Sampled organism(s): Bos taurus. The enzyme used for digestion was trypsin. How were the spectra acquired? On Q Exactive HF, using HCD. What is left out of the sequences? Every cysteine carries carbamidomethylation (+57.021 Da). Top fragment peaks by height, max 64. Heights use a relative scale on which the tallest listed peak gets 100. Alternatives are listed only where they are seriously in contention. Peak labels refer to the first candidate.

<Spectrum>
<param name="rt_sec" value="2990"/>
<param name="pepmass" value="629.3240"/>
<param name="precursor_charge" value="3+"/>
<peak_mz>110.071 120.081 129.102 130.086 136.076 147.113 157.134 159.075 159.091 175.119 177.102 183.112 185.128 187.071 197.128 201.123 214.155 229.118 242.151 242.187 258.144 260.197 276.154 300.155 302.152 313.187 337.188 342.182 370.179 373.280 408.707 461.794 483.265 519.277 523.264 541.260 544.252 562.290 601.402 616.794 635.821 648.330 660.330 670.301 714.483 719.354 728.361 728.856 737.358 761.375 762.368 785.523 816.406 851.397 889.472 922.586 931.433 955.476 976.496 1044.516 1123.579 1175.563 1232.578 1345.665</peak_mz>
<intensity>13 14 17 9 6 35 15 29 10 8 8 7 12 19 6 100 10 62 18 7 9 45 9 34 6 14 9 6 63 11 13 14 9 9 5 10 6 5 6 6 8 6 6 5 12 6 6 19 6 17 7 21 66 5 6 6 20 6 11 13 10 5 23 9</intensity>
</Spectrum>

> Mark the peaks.
y1 +K (147.113) | y2 +E (276.154) | y4 +KD (519.277) | y6 +AE (719.354) | y7 +P (816.406) | y7++ (408.707) | y8 +D (931.433) | y9 +L (1044.516) | y10 +M (1175.563) | y11 +G (1232.578) | y11++ (616.794) | y12 +L (1345.665) | y13++ +Q (737.358) | b2 +DL (229.118) | b3 +A (300.155) | y1-H2O (129.102) | y1-NH3 (130.086) | y2-H2O (258.144) | y13-H2O++ (728.361) | y13-NH3++ (728.856) | a2 (201.123) | int. LA-CO (157.134) | int. LA (185.128) | int. IQ-CO (214.155) | int. IQ (242.151) | int. LGM (302.152) | int. AIQ (313.187) | int. PAEKD (541.260) | int. PAEKDE (670.301)

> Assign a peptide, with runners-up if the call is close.
DLAIQLGMLDPAEKDEK - very strong, 99%